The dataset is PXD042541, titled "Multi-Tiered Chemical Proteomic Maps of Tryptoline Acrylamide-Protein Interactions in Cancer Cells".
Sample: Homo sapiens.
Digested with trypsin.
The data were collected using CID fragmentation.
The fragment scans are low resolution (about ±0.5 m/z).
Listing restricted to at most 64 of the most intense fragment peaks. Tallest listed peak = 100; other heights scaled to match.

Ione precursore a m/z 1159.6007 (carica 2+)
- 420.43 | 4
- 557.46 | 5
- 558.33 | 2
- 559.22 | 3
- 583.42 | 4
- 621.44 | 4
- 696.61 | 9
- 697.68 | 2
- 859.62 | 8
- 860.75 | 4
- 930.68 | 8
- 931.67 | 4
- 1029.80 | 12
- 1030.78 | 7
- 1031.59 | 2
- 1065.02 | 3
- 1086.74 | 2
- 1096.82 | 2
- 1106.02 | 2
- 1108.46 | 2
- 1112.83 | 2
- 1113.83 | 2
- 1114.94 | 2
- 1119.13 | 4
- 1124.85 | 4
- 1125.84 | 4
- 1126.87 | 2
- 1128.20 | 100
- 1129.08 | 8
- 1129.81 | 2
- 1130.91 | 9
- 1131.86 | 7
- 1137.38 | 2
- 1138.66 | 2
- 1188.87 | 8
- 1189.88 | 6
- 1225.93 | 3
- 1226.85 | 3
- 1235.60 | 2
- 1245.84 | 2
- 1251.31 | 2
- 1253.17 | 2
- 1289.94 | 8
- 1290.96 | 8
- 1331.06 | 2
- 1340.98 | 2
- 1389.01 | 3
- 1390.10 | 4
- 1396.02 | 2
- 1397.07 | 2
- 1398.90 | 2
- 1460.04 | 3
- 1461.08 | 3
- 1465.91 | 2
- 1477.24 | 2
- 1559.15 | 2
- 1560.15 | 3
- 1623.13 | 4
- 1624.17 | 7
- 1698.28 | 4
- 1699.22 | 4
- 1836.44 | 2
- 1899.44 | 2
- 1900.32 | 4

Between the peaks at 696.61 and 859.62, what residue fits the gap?
The gap amounts to 163.01; the matching residue is tyrosine (Y) at residue mass 163.06.

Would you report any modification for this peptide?
Yes, this peptide has a TMTpro tag on the N-terminus and oxidation on M15.

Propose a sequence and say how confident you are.
(tmtpro)-DYIYAVTPLLEDALM(ox)DR, probability 0.99

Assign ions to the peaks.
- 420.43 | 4 none
- 557.46 | 5 none
- 558.33 | 2 none
- 559.22 | 3 none
- 583.42 | 4 b2
- 621.44 | 4 y5
- 696.61 | 9 b3
- 697.68 | 2 b3 13C
- 859.62 | 8 b4
- 860.75 | 4 b4 13C
- 930.68 | 8 b5
- 931.67 | 4 b5 13C
- 1029.80 | 12 b6
- 1030.78 | 7 b6 13C
- 1031.59 | 2 none
- 1065.02 | 3 none
- 1086.74 | 2 none
- 1096.82 | 2 none
- 1106.02 | 2 none
- 1108.46 | 2 none
- 1112.83 | 2 b7-18
- 1113.83 | 2 b7-17
- 1114.94 | 2 b7-17 13C
- 1119.13 | 4 none
- 1124.85 | 4 none
- 1125.84 | 4 none
- 1126.87 | 2 none
- 1128.20 | 100 none
- 1129.08 | 8 none
- 1129.81 | 2 none
- 1130.91 | 9 b7
- 1131.86 | 7 b7 13C
- 1137.38 | 2 none
- 1138.66 | 2 none
- 1188.87 | 8 y10
- 1189.88 | 6 y10 13C
- 1225.93 | 3 none
- 1226.85 | 3 none
- 1235.60 | 2 none
- 1245.84 | 2 none
- 1251.31 | 2 none
- 1253.17 | 2 none
- 1289.94 | 8 y11
- 1290.96 | 8 none
- 1331.06 | 2 none
- 1340.98 | 2 b9
- 1389.01 | 3 y12
- 1390.10 | 4 none
- 1396.02 | 2 none
- 1397.07 | 2 none
- 1398.90 | 2 none
- 1460.04 | 3 y13
- 1461.08 | 3 y13 13C
- 1465.91 | 2 none
- 1477.24 | 2 none
- 1559.15 | 2 none
- 1560.15 | 3 none
- 1623.13 | 4 y14
- 1624.17 | 7 none
- 1698.28 | 4 b12
- 1699.22 | 4 b12 13C
- 1836.44 | 2 none
- 1899.44 | 2 none
- 1900.32 | 4 none

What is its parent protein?
Splicing factor 3B subunit 1 (SF3B1, O75533), residues 1164 to 1180.